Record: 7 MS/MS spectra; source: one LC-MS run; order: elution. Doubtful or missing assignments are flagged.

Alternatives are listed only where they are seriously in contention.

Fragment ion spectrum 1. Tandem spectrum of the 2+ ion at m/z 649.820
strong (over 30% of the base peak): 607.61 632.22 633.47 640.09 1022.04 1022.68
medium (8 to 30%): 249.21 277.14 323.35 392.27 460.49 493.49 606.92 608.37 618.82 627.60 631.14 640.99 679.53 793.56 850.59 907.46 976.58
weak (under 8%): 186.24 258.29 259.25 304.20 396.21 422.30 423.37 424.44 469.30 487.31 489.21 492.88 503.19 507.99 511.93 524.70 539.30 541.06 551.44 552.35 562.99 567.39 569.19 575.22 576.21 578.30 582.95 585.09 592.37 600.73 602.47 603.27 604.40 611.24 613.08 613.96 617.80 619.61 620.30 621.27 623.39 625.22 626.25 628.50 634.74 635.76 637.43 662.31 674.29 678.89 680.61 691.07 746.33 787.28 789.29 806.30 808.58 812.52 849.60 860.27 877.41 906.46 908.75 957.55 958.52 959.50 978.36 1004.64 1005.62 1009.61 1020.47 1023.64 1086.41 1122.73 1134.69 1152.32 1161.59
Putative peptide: FEDGGNADAVGLK[+6.0201] (prob. 99%)
Explained intensity: 35%; Precursor neutral mass: 1297.625 Da; Stretches of unproven order: F1-E2, A7-D8, G11-K13
Annotation: {"y(3)": 323.35, "y(4)": 422.30, "y(5)": 493.49, "y(7)": 679.53, "y(8)": 793.56, "y(9)": 850.59, "y(10)": 907.46, "y(11)": 1022.68, "b(2)": 277.14, "b(3)": 392.27, "b(6)": 620.30, "b(8)": 806.30, "b(9)": 877.41, "b(10)": 976.58, "y(11)-H2O": 1004.64, "y(12)-NH3": 1134.69, "b(2)-H2O": 259.25, "b(6)-NH3": 603.27, "b(7)-NH3": 674.29, "b(8)-NH3": 789.29, "b(10)-H2O": 958.52, "b(10)-NH3": 959.50, "a(2)": 249.21, "b(6)-NH3 iso1": 604.40, "y(7) iso1": 680.61, "y(11) iso1": 1023.64}

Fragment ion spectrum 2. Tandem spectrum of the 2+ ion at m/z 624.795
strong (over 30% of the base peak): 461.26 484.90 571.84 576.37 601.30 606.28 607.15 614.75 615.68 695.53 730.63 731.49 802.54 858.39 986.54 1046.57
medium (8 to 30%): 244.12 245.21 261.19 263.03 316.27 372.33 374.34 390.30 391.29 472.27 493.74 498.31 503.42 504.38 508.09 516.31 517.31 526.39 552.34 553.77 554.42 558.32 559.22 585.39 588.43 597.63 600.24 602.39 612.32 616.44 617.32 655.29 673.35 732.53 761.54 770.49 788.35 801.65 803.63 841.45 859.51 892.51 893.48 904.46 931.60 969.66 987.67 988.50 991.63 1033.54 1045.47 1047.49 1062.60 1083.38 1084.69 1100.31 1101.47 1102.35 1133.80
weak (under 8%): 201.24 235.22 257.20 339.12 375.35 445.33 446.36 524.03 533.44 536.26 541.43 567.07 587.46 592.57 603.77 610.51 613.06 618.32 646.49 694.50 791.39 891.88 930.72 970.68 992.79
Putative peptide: none found
Precursor neutral mass: 1247.575 Da

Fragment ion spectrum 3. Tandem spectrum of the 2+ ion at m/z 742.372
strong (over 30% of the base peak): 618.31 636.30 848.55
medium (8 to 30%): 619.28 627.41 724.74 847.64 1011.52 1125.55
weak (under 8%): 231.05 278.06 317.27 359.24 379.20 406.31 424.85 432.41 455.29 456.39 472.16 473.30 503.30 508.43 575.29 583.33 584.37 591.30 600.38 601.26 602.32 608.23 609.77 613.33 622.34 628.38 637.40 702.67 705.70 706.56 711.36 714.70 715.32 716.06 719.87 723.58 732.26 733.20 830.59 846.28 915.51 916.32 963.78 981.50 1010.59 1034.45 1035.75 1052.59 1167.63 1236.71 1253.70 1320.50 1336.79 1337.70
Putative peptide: TEQNYPELADAVK[+6.0201] (prob. 99%)
Explained intensity: 65%; Precursor neutral mass: 1482.729 Da; Stretches of unproven order: T1-E2, P6-E7, L8-K13
Annotation: {"y(6)": 622.34, "y(8)": 848.55, "y(8)++": 424.85, "y(9)": 1011.52, "y(10)": 1125.55, "y(11)": 1253.70, "y(11)++": 627.41, "b(3)": 359.24, "b(4)": 473.30, "b(5)": 636.30, "y(11)-NH3": 1236.71, "b(5)-H2O": 618.31, "b(6)-H2O": 715.32, "b(5) iso1": 637.40}

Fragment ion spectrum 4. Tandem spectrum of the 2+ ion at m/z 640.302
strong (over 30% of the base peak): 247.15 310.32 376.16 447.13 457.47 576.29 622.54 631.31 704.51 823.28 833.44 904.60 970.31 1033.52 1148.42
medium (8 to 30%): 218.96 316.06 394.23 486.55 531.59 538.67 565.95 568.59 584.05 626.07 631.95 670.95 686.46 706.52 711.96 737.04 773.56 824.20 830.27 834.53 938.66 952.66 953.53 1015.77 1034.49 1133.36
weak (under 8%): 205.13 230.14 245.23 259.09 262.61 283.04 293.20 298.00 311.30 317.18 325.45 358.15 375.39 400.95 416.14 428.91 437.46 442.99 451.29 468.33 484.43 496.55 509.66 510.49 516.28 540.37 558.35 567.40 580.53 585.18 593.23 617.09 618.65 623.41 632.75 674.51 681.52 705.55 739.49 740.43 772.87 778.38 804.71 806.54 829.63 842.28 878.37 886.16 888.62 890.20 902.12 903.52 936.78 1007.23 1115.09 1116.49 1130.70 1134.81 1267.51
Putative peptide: MDEAEQLFYK[+6.0201] (prob. 99%)
Explained intensity: 46%; Precursor neutral mass: 1278.589 Da; Stretches of unproven order: Q6-F8, Y9-K10
Annotation: {"y(2)": 316.06, "y(5)": 704.51, "y(6)": 833.44, "y(7)": 904.60, "y(8)": 1033.52, "y(9)": 1148.42, "b(2)": 247.15, "b(3)": 376.16, "b(4)": 447.13, "y(9)-H2O": 1130.70, "y(9)-H2O++": 565.95, "b(3)-H2O": 358.15, "a(2)": 218.96, "y(4) or b(5)": 576.29, "y(5)-H2O or b(6)-H2O": 686.46, "precursor-H2O++": 631.31, "y(5) iso1": 705.55, "y(6) iso1": 834.53, "y(8) iso1": 1034.49}

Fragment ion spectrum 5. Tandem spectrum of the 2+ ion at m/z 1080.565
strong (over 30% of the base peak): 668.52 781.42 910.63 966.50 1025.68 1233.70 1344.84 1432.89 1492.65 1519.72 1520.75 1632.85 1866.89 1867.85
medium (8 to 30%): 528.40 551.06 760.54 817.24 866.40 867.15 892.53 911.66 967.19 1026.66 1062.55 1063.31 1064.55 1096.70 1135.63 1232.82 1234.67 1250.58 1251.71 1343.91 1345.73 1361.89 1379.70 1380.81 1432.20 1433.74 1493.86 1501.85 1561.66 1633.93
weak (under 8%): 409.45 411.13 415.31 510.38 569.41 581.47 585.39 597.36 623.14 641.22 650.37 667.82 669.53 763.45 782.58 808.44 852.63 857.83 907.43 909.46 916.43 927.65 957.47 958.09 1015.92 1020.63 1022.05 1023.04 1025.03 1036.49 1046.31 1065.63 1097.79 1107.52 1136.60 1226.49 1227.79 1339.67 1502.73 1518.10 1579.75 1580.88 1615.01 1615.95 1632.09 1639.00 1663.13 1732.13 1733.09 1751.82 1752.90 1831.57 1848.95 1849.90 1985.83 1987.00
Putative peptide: IDTVVISAQHADEISTADLR[+6.0201] (prob. 99%)
Explained intensity: 73%; Precursor neutral mass: 2159.115 Da; Stretches of unproven order: I1-D2, T3-V4, A8-Q9, T16-A17, L19-R20
Annotation: {"y(3)": 409.45, "y(5)": 581.47, "y(6)": 668.52, "y(7)": 781.42, "y(8)": 910.63, "y(9)": 1025.68, "y(10)": 1096.70, "y(11)": 1233.70, "y(13)": 1432.89, "y(14)": 1519.72, "y(14)++": 760.54, "y(15)": 1632.85, "y(15)++": 817.24, "y(16)++": 866.40, "y(18)++": 966.50, "b(5)": 528.40, "b(6)": 641.22, "b(9)": 927.65, "b(11)": 1135.63, "b(12)": 1250.58, "b(13)": 1379.70, "b(14)": 1492.65, "b(15)": 1579.75, "b(17)": 1751.82, "b(18)": 1866.89, "y(6)-H2O": 650.37, "y(7)-H2O": 763.45, "y(8)-H2O": 892.53, "y(14)-H2O": 1501.85, "b(4)-H2O": 411.13, "b(5)-H2O": 510.38, "b(9)-H2O": 909.46, "b(12)-H2O": 1232.82, "b(15)-H2O": 1561.66, "b(18)-H2O": 1848.95, "y(12) or b(13)-H2O": 1361.89, "y(6) iso1": 669.53, "y(7) iso1": 782.58, "y(8) iso1": 911.66, "y(9) iso1": 1026.66, "y(10) iso1": 1097.79, "b(11) iso1": 1136.60, "y(11) iso1": 1234.67, "b(12) iso1": 1251.71, "b(13) iso1": 1380.81, "y(13) iso1": 1433.74, "y(14) iso1": 1520.75, "b(15) iso1": 1580.88, "y(15) iso1": 1633.93, "b(17) iso1": 1752.90, "b(18) iso1": 1867.85}

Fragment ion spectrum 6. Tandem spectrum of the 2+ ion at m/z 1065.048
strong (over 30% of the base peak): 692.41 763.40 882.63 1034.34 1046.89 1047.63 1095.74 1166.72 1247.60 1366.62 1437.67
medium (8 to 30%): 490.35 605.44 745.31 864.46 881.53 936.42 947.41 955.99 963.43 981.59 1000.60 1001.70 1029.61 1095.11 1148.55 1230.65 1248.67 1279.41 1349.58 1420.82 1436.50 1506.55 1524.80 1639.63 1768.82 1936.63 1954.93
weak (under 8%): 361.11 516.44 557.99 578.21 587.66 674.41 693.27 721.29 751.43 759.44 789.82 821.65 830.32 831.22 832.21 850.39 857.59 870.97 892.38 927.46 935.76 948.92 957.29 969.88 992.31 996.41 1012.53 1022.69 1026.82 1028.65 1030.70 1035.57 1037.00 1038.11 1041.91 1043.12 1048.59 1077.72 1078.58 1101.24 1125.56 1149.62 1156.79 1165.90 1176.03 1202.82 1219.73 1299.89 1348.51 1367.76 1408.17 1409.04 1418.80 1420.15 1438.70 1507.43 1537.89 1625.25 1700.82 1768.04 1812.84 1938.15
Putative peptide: FAPIYEEIANVLASDESVR[+6.0201] (prob. 99%)
Explained intensity: 29%; Precursor neutral mass: 2128.081 Da; Stretches of unproven order: F1-A2, P3-I4, L12-R19
Annotation: {"y(8)": 882.63, "y(9)": 981.59, "y(10)": 1095.74, "y(11)": 1166.72, "y(12)": 1279.41, "y(14)": 1537.89, "y(15)": 1700.82, "y(17)++": 955.99, "b(6)": 721.29, "b(7)": 850.39, "b(8)": 963.43, "b(9)": 1034.34, "b(10)": 1148.55, "b(11)": 1247.60, "y(7)-H2O": 751.43, "y(8)-H2O": 864.46, "b(11)-NH3": 1230.65, "b(11) iso1": 1248.67}

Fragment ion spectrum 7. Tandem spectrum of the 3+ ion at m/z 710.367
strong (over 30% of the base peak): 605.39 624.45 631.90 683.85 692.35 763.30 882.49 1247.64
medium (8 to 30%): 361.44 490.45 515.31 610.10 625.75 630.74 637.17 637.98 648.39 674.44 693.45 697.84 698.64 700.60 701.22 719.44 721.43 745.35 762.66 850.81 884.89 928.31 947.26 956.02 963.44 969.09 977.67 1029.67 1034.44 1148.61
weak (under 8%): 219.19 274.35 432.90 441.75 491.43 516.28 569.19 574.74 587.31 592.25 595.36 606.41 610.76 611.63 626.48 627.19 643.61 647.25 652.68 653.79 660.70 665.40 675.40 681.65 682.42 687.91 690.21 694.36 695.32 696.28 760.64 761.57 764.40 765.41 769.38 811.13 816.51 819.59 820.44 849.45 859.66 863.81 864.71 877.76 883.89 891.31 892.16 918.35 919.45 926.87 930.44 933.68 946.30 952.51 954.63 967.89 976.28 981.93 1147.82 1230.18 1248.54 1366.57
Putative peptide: FAPIYEEIANVLASDESVR[+6.0201] (prob. 98%)
Explained intensity: 19%; Precursor neutral mass: 2128.079 Da; Stretches of unproven order: F1-A2, P3-I4, E7-I8, L12-R19
Annotation: {"y(8)": 882.49, "y(8)++": 441.75, "y(15)++": 850.81, "y(17)++": 956.02, "b(2)": 219.19, "b(5)": 592.25, "b(6)": 721.43, "b(6)++": 361.44, "b(8)": 963.44, "b(9)": 1034.44, "b(10)": 1148.61, "b(11)": 1247.64, "b(11)++": 624.45, "b(11) iso1": 1248.54}

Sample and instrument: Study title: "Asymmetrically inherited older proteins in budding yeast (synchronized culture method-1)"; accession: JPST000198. The biological source of the sample is Saccharomyces cerevisiae. Recorded for this sample: material: mother cells; treatment: alpha-factor synchronization; time: one cell cycle after G1 release; fraction: fraction 2. The protease here was trypsin. Measurements were performed with LTQ Orbitrap as the instrument. The fragment scans are low resolution (about ±0.5 m/z).